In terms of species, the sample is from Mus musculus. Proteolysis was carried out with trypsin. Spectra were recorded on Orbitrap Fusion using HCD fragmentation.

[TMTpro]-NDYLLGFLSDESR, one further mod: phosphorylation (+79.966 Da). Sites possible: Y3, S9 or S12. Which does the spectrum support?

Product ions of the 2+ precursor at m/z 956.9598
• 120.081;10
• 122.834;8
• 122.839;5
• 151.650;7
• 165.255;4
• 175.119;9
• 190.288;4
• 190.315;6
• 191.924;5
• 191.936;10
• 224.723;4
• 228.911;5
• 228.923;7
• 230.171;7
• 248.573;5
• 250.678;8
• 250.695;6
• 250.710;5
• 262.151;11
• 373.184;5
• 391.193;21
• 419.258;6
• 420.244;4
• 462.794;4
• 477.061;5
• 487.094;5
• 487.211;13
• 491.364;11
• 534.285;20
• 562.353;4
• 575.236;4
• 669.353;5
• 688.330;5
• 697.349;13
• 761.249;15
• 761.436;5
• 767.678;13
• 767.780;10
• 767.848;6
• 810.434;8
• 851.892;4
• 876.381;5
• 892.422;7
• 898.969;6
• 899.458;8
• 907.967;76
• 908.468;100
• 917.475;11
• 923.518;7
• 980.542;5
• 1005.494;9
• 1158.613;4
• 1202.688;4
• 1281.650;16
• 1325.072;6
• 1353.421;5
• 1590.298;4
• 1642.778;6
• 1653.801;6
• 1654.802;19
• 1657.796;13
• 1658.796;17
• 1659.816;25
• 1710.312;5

y_2 at 262.151 and y_3 at 391.193: consistent with S9, not with S12. Agreement with b_3 at 697.349, b_4 at 810.434 and b_5 at 923.518 is found for S9 but not for Y3. Localized to S9: [TMTpro]-NDYLLGFLS[Phospho]DESR.

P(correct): 99%
Assignments: imm. F (120.081), y_1 (175.119), y_2 (262.151), y_3-H2O (373.184), y_3 (391.193), b_1 (419.258), b_2 (534.285), a_3 (669.353), y_6-H3PO4 (688.330), b_3 (697.349), b_4 (810.434), y_8-H3PO4 (892.422), p-H3PO4++ (907.967), p-H3PO4++ isotope (908.468), b_5 (923.518), b_6 (980.542), y_9-H3PO4 (1005.494), y_11-H3PO4 (1281.650)